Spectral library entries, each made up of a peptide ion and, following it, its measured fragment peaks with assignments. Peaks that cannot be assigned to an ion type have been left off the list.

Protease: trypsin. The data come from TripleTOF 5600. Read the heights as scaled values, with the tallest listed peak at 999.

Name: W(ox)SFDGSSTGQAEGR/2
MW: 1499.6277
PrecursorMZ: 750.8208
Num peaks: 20
175.084 278 a1
232.142 389 y2
361.185 166 y3
419.171 278 b3-H2O
437.187 278 b3
534.188 222 b4-H2O
560.278 222 y5
581.239 166 a5
609.230 203 b5
617.299 278 y6
718.350 278 y7
741.816 999 prec-H2O 2+
805.381 500 y8
892.418 780 y9
932.421 166 y10-NH3
949.427 894 y10
1064.450 888 y11
1194.513 222 y12-NH3
1211.534 725 y12
1298.580 278 y13
Reliability: 0.90